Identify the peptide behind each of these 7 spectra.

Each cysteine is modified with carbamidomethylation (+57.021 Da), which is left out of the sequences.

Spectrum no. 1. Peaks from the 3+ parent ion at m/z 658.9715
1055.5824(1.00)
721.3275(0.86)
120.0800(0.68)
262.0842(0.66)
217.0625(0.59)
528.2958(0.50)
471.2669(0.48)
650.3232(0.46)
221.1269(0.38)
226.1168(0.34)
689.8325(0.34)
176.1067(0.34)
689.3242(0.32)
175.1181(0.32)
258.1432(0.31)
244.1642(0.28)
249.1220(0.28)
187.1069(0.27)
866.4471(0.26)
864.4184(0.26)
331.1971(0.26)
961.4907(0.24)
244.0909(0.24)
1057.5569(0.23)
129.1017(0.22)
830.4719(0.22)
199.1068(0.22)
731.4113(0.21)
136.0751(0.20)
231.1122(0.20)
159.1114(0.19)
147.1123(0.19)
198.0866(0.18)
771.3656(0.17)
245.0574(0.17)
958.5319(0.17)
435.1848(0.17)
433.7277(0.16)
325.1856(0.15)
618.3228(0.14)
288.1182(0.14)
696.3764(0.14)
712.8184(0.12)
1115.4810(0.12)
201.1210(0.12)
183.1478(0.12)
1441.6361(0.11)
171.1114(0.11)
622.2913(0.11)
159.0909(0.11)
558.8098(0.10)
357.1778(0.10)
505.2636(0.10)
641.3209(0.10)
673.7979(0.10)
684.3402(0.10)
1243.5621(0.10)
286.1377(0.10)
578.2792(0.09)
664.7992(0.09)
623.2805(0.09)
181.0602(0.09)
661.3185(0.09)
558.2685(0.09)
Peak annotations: 120.0800 -> imm F, 136.0751 -> imm Y, 159.0909 -> imm W, 175.1181 -> y1, 221.1269 -> a2, 231.1122 -> b2-H2O, 249.1220 -> b2, 286.1377 -> int(ADV), 288.1182 -> int(TAD), 435.1848 -> b4, 505.2636 -> y4, 622.2913 -> y10^2, 689.3242 -> y12-CH4SO^2, 712.8184 -> y12-NH3^2, 721.3275 -> y12^2, 771.3656 -> b8-H2O, 1115.4810 -> y8, 1243.5621 -> y10, 1441.6361 -> y12
Candidates, best first:
1. FTADVPTGANYM(+15.99)WDSKR [90%]
PTMs: oxidation on M12
Monoisotopic mass: 1973.8942 Da
Precursor neutral mass: 1973.893 Da

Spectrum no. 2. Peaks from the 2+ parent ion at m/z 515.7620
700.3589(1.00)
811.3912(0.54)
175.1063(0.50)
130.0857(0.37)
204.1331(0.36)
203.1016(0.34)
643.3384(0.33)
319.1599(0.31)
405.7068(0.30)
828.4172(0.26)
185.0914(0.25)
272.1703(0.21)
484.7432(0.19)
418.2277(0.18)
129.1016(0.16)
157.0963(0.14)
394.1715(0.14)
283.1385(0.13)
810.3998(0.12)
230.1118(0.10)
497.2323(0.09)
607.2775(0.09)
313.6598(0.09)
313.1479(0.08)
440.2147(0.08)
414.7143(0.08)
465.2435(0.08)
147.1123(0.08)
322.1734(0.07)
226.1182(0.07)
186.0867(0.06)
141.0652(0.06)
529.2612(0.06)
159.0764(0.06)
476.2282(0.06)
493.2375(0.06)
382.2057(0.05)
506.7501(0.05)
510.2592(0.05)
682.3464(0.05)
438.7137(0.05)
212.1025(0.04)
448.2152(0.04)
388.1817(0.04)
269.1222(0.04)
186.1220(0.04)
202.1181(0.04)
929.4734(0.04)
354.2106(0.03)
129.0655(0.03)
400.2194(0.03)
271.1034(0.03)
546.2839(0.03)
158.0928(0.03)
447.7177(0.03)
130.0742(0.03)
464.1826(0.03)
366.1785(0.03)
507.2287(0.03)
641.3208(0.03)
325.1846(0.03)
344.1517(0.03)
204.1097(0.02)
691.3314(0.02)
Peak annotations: 129.1016 -> y1-H2O, 130.0857 -> y1-NH3, 147.1123 -> y1, 158.0928 -> int(QG-CO), 175.1063 -> a2, 185.0914 -> b2-H2O, 186.0867 -> int(QG), 186.1220 -> y2-H2O, 202.1181 -> int(TQ-CO), 203.1016 -> b2, 204.1331 -> y2, 212.1025 -> int(TQ-H2O), 226.1182 -> int(PQ), 230.1118 -> int(TQ), 283.1385 -> int(QGP), 313.1479 -> b3-H2O, 313.6598 -> y6-NH3^2, 319.1599 -> y3, 322.1734 -> y6^2, 325.1846 -> int(PQV), 382.2057 -> int(GPQV), 388.1817 -> b4, 400.2194 -> y4-H2O, 405.7068 -> y8-H2O^2, 414.7143 -> y8^2, 418.2277 -> y4, 440.2147 -> int(PQVD), 497.2323 -> int(PQVDG), 506.7501 -> prec-H2O^2, 529.2612 -> y5-NH3, 546.2839 -> y5, 643.3384 -> y6, 682.3464 -> y7-H2O, 700.3589 -> y7, 810.3998 -> y8-H2O, 811.3912 -> y8-NH3, 828.4172 -> y8, 929.4734 -> y9
Candidates, best first:
1. TTQGPQVDGK [99%]
PTMs: none
Monoisotopic mass: 1029.5091 Da
Precursor neutral mass: 1029.509 Da

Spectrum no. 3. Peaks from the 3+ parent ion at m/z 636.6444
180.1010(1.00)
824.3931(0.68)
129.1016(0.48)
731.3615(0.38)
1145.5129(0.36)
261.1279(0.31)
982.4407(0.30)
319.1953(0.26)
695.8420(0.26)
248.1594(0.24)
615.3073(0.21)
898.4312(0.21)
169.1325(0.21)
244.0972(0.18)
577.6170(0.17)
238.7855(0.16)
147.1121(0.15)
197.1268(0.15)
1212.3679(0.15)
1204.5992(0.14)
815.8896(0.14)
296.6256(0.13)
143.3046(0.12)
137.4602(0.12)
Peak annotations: 129.1016 -> y1-H2O, 147.1121 -> y1, 197.1268 -> b2-CH4SO, 248.1594 -> y2, 261.1279 -> b2, 319.1953 -> y3, 615.3073 -> prec-CH4SO^3, 695.8420 -> y13^2, 731.3615 -> y14^2, 815.8896 -> y15-NH3^2, 824.3931 -> y15^2
Candidates, best first:
1. IM(+15.99)WASVDADKNNDIATK [90%]
PTMs: oxidation on M2
Monoisotopic mass: 1906.9095 Da
Precursor neutral mass: 1906.911 Da

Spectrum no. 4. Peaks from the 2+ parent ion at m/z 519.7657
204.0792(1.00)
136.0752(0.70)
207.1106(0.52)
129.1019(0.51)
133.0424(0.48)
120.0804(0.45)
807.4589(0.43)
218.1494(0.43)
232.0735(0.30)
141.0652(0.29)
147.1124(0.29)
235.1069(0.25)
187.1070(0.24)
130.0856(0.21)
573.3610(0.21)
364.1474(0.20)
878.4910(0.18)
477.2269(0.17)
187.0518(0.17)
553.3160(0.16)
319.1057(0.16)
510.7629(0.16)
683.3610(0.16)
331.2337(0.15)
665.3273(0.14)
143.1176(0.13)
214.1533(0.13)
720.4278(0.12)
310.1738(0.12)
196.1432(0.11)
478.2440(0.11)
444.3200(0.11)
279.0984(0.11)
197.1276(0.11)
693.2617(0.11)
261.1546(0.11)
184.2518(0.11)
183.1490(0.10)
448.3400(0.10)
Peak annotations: 120.0804 -> imm F, 129.1019 -> y1-H2O, 130.0856 -> y1-NH3, 133.0424 -> a1, 147.1124 -> y1, 204.0792 -> a2, 207.1106 -> int(SF-CO), 218.1494 -> y2, 232.0735 -> b2, 235.1069 -> int(SF), 319.1057 -> b3, 331.2337 -> y3, 364.1474 -> int(SFE), 444.3200 -> y4, 510.7629 -> prec-H2O^2, 573.3610 -> y5, 720.4278 -> y6, 807.4589 -> y7, 878.4910 -> y8
Candidates, best first:
1. CASFELIAK [99%]
PTMs: only the fixed ones
Monoisotopic mass: 1037.5216 Da
Precursor neutral mass: 1037.517 Da

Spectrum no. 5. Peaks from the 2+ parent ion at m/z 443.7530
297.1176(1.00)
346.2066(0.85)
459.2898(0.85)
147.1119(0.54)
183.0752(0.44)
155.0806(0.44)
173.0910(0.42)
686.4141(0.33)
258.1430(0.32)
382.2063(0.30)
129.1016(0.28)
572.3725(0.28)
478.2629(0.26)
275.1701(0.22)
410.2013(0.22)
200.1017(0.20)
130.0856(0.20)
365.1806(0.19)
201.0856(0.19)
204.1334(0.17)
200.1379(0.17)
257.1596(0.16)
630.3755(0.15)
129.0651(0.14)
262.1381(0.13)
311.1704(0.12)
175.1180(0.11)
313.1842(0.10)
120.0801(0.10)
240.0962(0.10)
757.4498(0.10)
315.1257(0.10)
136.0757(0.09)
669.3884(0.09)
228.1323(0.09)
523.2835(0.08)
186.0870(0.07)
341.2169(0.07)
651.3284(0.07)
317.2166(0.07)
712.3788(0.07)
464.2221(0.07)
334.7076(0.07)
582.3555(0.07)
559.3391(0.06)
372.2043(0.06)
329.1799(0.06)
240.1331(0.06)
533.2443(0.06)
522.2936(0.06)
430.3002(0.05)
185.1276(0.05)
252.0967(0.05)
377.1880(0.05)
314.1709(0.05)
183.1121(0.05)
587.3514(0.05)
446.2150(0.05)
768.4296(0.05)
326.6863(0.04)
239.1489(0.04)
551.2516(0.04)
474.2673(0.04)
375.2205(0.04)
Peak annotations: 129.1016 -> y1-H2O, 130.0856 -> y1-NH3, 147.1119 -> y1, 173.0910 -> a2, 183.0752 -> b2-H2O, 185.1276 -> int(LA), 186.0870 -> int(AN), 200.1017 -> int(AQ), 200.1379 -> int(NL-CO), 201.0856 -> b2, 228.1323 -> int(NL), 257.1596 -> y2-H2O, 258.1430 -> y2-NH3, 275.1701 -> y2, 297.1176 -> b3-H2O, 313.1842 -> int(LAQ), 315.1257 -> b3, 329.1799 -> y3-NH3, 341.2169 -> int(NLL), 346.2066 -> y3, 410.2013 -> b4-H2O, 459.2898 -> y4, 523.2835 -> b5-H2O, 572.3725 -> y5, 669.3884 -> y6-NH3, 686.4141 -> y6, 757.4498 -> y7
Candidates, best first:
1. EANLLAQK [99%]
PTMs: none
Monoisotopic mass: 885.4920 Da
Precursor neutral mass: 885.491 Da

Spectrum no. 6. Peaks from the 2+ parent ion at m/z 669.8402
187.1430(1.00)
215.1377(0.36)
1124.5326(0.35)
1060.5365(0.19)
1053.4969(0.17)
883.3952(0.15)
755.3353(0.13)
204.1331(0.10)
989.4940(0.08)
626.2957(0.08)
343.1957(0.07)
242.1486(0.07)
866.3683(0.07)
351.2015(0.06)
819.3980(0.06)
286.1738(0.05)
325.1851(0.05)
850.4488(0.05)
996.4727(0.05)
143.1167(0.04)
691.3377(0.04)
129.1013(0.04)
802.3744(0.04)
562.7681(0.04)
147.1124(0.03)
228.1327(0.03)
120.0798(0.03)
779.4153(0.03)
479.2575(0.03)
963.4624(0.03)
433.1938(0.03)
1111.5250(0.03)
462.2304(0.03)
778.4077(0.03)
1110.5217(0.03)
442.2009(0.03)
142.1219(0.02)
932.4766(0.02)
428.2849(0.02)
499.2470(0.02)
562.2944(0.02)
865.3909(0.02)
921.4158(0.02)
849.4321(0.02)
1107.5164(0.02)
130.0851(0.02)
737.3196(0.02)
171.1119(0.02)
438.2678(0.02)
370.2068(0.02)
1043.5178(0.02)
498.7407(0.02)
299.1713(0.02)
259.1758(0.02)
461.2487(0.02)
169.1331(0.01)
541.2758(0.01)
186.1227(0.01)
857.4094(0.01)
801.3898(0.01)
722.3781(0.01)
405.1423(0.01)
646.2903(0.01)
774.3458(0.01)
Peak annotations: 120.0798 -> imm F, 129.1013 -> y1-H2O, 130.0851 -> y1-NH3, 143.1167 -> int(GL-CO), 147.1124 -> y1, 171.1119 -> int(GL), 186.1227 -> y2-H2O, 187.1430 -> a2, 204.1331 -> y2, 215.1377 -> b2, 242.1486 -> int(LQ), 286.1738 -> b3, 299.1713 -> int(GLQ), 325.1851 -> b4-H2O, 343.1957 -> b4, 351.2015 -> y3, 370.2068 -> int(AGLQ), 405.1423 -> int(QEM(+15.99)), 433.1938 -> y7-H2O^2, 438.2678 -> b5-H2O, 442.2009 -> y7^2, 461.2487 -> y4-H2O, 462.2304 -> y4-NH3, 479.2575 -> y4, 498.7407 -> y8^2, 562.2944 -> y5-CH4SO, 562.7681 -> y10^2, 626.2957 -> y5, 691.3377 -> y6-CH4SO, 737.3196 -> y6-H2O, 755.3353 -> y6, 819.3980 -> y7-CH4SO, 865.3909 -> y7-H2O, 866.3683 -> y7-NH3, 883.3952 -> y7, 932.4766 -> y8-CH4SO, 989.4940 -> y9-CH4SO, 996.4727 -> y8, 1053.4969 -> y9, 1060.5365 -> y10-CH4SO, 1107.5164 -> y10-NH3, 1124.5326 -> y10
Candidates, best first:
1. TIAGLQEM(+15.99)QFGK [99%]
PTMs: oxidation on M8
Monoisotopic mass: 1337.6649 Da
Precursor neutral mass: 1337.666 Da

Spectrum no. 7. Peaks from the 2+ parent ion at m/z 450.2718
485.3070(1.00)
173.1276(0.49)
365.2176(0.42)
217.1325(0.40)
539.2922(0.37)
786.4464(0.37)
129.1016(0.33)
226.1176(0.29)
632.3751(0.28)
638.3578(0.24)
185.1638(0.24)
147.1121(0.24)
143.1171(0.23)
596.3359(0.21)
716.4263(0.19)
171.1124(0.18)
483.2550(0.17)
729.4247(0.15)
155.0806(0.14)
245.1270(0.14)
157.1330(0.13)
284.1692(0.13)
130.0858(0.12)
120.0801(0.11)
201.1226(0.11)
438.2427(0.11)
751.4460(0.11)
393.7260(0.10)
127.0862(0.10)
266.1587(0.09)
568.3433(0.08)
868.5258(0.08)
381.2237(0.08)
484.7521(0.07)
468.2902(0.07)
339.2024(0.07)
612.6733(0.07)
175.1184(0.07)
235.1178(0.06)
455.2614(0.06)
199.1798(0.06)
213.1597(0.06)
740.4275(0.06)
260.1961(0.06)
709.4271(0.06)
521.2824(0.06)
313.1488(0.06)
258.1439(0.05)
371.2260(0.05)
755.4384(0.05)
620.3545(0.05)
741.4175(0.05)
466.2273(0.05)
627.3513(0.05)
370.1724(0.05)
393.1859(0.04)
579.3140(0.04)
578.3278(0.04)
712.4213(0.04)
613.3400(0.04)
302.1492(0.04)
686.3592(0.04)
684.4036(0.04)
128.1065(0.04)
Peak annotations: 120.0801 -> imm F, 129.1016 -> y1-H2O, 130.0858 -> y1-NH3, 143.1171 -> a2, 147.1121 -> y1, 171.1124 -> b2, 260.1961 -> y2, 302.1492 -> int(GPF), 339.2024 -> int(PQL), 365.2176 -> y6^2, 371.2260 -> y3-NH3, 393.7260 -> y7^2, 485.3070 -> y4, 632.3751 -> y5, 729.4247 -> y6, 786.4464 -> y7
Candidates, best first:
1. LGPFPQLK [99%]
PTMs: none
Monoisotopic mass: 898.5276 Da
Precursor neutral mass: 898.529 Da

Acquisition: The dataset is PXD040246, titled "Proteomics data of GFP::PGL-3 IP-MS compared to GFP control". organism=Caenorhabditis elegans. Experimental condition: material: embryos; treatment: heat stress (26 °C); extract: GFP-Trap immunoprecipitation. Cleavage enzyme: trypsin. Setup: Orbitrap Exploris 480, HCD.